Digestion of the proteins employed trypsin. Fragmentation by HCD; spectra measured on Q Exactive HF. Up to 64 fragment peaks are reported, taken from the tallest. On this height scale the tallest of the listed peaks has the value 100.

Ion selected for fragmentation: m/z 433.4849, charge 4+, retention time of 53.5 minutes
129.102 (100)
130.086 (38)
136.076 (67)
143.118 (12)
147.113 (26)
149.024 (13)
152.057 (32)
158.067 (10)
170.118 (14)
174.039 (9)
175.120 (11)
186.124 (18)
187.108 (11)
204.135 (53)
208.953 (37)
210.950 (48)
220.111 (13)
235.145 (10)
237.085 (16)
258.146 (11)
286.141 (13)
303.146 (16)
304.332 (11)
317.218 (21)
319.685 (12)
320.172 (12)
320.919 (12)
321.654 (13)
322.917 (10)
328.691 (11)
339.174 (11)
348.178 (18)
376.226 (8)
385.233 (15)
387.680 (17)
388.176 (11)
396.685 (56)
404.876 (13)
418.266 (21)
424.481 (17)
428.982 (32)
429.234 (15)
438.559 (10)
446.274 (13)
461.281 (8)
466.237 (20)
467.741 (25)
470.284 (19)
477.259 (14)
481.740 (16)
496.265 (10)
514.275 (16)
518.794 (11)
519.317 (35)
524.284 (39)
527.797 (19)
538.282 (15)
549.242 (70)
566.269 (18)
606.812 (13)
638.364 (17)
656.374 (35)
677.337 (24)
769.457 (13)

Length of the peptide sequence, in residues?
Length: 15 residues.

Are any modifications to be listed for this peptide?
Yes. The peptide carries the following: deamidation on N6.

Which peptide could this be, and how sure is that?
YRNDKN[+0.9840]GIIHTTIGK
Probability: 99%
Close rivals: none close

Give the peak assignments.
129.102 y1-18, 549.242 b4, 136.076 Y immonium, 396.685 b6(2+), 204.135 y2, 130.086 y1-17, 519.317 y5, 656.374 y6, 428.982 parent-18(4+), 147.113 y1, 677.337 b5, 418.266 y4, 317.218 y3, 527.797 y10(2+), 470.284 y9(2+), 186.124 y2-18, 638.364 y6-18, 387.680 b6-18(2+), 303.146 b2-17, 514.275 int. RNDK, 481.740 b8(2+), 429.234 parent-18(4+) iso1, 385.233 y7(2+), 538.282 b9(2+), 769.457 y7, 286.141 int. N[+0.9840]GI, 404.876 b10(3+), 606.812 b10(2+), 320.172 b2, 319.685 y6-18(2+), 388.176 b6-17(2+), 518.794 y10-18(2+), 328.691 y6(2+), 187.108 y2-17, 339.174 b5(2+), 438.559 b11(3+), 461.281 y9-18(2+), 376.226 y7-18(2+)

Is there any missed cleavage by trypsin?
The enzyme failed to cut after R2 and K5, giving a count of 2.

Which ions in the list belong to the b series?
b2, b4, b5, b6, b8, b9, b10 and b11.

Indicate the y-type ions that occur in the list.
y1, y2, y3, y4, y5, y6, y7, y9 and y10.